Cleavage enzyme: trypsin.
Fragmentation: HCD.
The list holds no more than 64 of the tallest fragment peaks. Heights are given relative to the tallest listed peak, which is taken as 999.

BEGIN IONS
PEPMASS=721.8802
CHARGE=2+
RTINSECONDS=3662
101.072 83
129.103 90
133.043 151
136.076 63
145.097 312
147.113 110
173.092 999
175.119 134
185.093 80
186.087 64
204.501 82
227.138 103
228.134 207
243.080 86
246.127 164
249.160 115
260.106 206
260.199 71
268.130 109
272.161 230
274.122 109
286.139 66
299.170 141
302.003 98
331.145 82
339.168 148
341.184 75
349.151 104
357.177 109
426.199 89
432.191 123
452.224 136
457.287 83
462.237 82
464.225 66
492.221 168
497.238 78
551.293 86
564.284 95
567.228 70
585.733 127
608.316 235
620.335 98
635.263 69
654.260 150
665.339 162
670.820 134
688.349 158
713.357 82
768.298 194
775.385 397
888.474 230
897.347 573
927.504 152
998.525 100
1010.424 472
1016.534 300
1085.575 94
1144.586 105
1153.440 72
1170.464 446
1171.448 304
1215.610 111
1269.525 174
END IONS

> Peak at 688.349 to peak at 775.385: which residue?
The spacing of 87.036 matches serine (S), whose residue mass is 87.032.

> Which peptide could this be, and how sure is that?
INAQQLSHVNYR 99%

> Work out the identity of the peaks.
[(775.385, "y(6)"), (1016.534, "y(8)"), (608.316, "y(10)(2+)"), (888.474, "y(7)"), (228.134, "b(2)"), (665.339, "y(11)(2+)"), (688.349, "y(5)"), (299.170, "b(3)"), (452.224, "y(3)"), (175.119, "y(1)"), (1215.610, "y(10)"), (1144.586, "y(9)"), (998.525, "y(8)-H2O"), (564.284, "y(9)-NH3(2+)"), (551.293, "y(4)"), (101.072, "immonium Q"), (713.357, "parent-NH3(2+)"), (136.076, "immonium Y")]

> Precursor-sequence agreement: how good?
Error +2.2 ppm vs. calculated m/z 721.8786.

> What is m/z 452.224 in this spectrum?
m/z 452.224 represents y(3), namely the last 3 residues (NYR), charge 1+.